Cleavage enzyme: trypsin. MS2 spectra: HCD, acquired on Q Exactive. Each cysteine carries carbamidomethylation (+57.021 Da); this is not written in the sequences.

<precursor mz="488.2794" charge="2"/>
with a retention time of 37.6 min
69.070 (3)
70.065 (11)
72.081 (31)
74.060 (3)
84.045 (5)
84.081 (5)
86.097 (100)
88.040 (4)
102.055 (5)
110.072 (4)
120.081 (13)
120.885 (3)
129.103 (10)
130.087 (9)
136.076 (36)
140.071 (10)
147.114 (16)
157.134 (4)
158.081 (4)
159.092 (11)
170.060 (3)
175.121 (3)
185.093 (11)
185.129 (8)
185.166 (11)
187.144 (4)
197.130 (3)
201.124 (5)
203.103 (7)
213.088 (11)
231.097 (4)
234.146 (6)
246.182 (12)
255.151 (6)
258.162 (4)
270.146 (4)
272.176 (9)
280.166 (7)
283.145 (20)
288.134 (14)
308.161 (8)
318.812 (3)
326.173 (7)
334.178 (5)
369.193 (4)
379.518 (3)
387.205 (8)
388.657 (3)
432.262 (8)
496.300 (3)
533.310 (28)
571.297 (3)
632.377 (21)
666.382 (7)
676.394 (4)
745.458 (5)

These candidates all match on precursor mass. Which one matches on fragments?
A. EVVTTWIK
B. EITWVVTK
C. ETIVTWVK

Chosen: C (ETIVTWVK).

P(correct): 99%
Matched peaks: imm. L/I = 86.097; imm. V = 72.081; y4 = 533.310; y5 = 632.377; y1 = 147.114; int(TW) = 288.134; y2 = 246.182; b2-H2O = 213.088; imm. W = 159.092; y1-H2O = 129.103; y1-NH3 = 130.087; int(VTW) = 387.205; y3 = 432.262; a2 = 203.103; b3-H2O = 326.173; a1 = 102.055; y6 = 745.458; int(VT) = 201.124; imm. K-NH3 = 84.081; imm. E-H2O = 84.045; b2 = 231.097; int(VTW-H2O) = 369.193; imm. T = 74.060